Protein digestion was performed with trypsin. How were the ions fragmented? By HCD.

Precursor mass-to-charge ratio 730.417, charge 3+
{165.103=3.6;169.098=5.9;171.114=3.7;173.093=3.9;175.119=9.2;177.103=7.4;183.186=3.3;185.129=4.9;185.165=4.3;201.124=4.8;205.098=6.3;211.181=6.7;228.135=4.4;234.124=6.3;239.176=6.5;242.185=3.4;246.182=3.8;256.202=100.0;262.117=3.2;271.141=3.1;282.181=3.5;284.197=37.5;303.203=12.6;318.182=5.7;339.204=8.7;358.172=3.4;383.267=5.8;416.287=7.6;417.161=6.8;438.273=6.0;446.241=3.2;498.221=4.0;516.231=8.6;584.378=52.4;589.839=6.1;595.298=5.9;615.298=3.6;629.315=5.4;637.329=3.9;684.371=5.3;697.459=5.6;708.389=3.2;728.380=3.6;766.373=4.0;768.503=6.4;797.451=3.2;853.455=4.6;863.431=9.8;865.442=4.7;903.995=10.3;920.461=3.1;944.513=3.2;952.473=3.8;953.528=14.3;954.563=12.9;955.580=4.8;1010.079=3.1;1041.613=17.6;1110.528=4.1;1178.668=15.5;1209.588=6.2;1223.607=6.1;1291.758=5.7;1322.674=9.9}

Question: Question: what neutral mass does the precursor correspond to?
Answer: Mass (neutral) 2188.229 Da, computed as (m/z − 1.00728) × 3.

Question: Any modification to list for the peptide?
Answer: Yes: carbamidomethylation on the N-terminus.

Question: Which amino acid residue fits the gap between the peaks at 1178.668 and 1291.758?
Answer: The gap amounts to 113.090; the matching residue is leucine or isoleucine (L/I) at residue mass 113.084.

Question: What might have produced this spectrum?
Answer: [Carbamidomethyl]-ILVTAEDVLHSWAIPALGVK
Est. probability: 0.85

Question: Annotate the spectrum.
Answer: internal-PA 169.10 | b1 171.11 | internal-TA 173.09 | internal-AI 185.13 | internal-VT 201.12 | y2 246.18 | a2 256.20 | internal-AIP 282.18 | b2 284.20 | y3 303.20 | internal-PALG 339.20 | b3 383.27 | y4 416.29 | internal-TAED 417.16 | internal-PALGV 438.27 | y6 584.38 | y11(2+) 589.84 | y7 697.46 | y8 768.50 | y17(2+) 904.00 | y18-18(2+) 944.51 | y18(2+) 953.53 | y19(2+) 1010.08 | y10 1041.61 | y11 1178.67 | y12 1291.76

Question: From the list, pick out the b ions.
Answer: b1, b2 and b3.